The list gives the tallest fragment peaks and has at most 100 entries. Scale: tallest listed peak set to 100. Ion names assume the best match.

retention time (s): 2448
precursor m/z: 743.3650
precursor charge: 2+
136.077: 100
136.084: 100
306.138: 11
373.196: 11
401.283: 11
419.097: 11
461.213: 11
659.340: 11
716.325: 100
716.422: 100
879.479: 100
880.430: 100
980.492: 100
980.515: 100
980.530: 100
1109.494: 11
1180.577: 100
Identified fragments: 401.28 y(3) +LLR, 716.42 y(6) +GEE, 879.48 y(7) +Y, 980.52 y(8) +T, 1180.58 y(10) +AE, 306.14 b(3) +AAY, 136.08 Y immonium
Call: AAYAETYGEELLR
Certainty: 90%
Formula: C66H100N16O23
Calculated mass: 1484.7147 Da
Cleavages seen: 5 of 12
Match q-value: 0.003
Protein's organism: Lolium multiflorum
Neutral mass: 1484.715 Da

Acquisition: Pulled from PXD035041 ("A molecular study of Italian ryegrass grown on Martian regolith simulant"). Species: Lolium multiflorum. Sample details: material: root. Digestion: trypsin. Instrument of acquisition: TripleTOF 6600.